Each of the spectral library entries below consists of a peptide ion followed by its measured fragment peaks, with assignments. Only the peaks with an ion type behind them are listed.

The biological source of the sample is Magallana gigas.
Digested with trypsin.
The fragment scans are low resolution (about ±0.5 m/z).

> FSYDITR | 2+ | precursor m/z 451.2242
175.1 5 y1
207.2 19 a2
235.2 25 b2
276.2 7 y2
380.2 8 b3-H2O
389.4 7 y3
442.4 100 prec-H2O++
504.3 19 y4
505.4 3 y4 isotope
513.2 6 b4
514.1 2 b4 isotope
608.3 2 b5-H2O
626.3 4 b5
667.4 95 y5
668.4 16 y5 isotope
736.5 3 y6-H2O
754.4 15 y6
755.3 3 y6 isotope
Estimated probability: 99%

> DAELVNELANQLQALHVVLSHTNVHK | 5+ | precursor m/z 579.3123
187.1 4 b2
316.2 5 b3
429.2 11 b4
528.2 21 b5
566.2 49 y15+++
608.8 13 y16+++
647.0 61 y17+++
670.7 100 y18+++
708.4 35 y19+++
751.5 9 y20+++
771.4 15 b7
772.4 5 b7 isotope
884.5 5 b8
955.5 2 b9
Estimated probability: 99%

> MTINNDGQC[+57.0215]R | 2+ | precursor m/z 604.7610
233.1 4 b2
335.3 8 y2
460.3 6 b4
488.9 32 y8++
520.2 16 y4
521.3 5 y4 isotope
557.3 4 b5-NH3
595.7 100 prec-H2O++
635.3 10 y5
636.2 3 y5 isotope
672.4 5 b6-NH3
689.2 6 b6
690.2 3 b6 isotope
749.3 12 y6
750.3 4 y6 isotope
863.3 27 y7
864.3 11 y7 isotope
976.4 9 y8
977.4 5 y8 isotope
Estimated probability: 99%

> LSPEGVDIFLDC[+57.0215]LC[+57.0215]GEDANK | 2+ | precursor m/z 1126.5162
633.4 5 y6
906.4 4 y8
940.5 3 b9-H2O
958.4 5 b9
959.3 3 b9 isotope
1026.6 100 y18++
1066.3 10 y9
1071.5 4 b10
1181.4 17 y10
1182.4 6 y10 isotope
1186.6 2 b11
1294.4 15 y11
1441.5 20 y12
1442.5 11 y12 isotope
1459.7 3 b13
1669.6 7 y14
1670.7 6 y14 isotope
1825.9 4 y16
1826.9 3 y16 isotope
Estimated probability: 99%

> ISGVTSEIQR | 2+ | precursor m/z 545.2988
175.2 5 y1
201.1 7 b2
240.2 5 b3-H2O
258.3 6 b3
303.3 6 y2
329.4 24 a4
357.3 16 b4
416.4 13 y3
430.3 10 a5
440.4 8 b5-H2O
458.4 5 b5
527.4 35 b6-H2O or y4-H2O
632.4 28 y5
633.3 4 y5 isotope
656.4 3 b7-H2O
733.4 100 y6
734.5 16 y6 isotope
787.5 8 b8
889.5 37 y8
890.5 6 y8 isotope
915.5 6 b9
976.5 11 y9
Estimated probability: 99%